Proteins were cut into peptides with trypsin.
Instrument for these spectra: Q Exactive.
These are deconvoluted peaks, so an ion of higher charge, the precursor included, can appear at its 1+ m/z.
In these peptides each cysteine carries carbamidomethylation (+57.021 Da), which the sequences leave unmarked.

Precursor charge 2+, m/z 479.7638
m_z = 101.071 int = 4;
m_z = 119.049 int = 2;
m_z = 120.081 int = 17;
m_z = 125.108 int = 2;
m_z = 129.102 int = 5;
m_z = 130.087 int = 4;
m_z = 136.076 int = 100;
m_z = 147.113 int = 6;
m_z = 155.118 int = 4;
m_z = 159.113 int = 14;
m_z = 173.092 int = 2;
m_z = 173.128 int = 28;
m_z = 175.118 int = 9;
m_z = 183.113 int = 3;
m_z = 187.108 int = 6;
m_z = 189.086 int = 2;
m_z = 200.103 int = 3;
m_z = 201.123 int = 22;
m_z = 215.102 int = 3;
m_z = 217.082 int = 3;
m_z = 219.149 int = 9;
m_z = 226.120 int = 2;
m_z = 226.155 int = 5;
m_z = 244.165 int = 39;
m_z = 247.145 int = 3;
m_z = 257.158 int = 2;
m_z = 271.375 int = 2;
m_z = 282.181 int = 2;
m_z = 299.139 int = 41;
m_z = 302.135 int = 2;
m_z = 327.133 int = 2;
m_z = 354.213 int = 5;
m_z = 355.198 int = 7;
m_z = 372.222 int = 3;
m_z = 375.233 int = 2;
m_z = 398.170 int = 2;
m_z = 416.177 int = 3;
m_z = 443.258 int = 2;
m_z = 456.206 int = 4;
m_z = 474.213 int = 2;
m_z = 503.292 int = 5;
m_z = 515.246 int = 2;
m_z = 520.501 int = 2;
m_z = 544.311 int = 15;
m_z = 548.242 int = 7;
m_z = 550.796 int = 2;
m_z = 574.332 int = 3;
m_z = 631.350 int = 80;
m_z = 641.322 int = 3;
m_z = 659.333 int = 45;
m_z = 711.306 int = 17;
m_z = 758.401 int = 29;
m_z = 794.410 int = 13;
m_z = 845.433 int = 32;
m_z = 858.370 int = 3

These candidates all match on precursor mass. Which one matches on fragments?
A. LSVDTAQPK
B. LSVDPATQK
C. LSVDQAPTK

Option A: LSVDTAQPK. b and y ions matched: 9 for A, 6 for B and 6 for C.

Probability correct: 99%
Fragment assignments:
imm Q	101.07
y1-18	129.10
y1-17	130.09
y1	147.11
a2	173.13
b2-18	183.11
b2	201.12
y2-18	226.16
y2	244.17
b3-18	282.18
int(SVD)	302.14
y3-18	354.21
y3-17	355.20
y3	372.22
int(DTAQ)	416.18
y4	443.26
y5	544.31
y6-18	641.32
y6	659.33
y7	758.40
b8-18	794.41
y8	845.43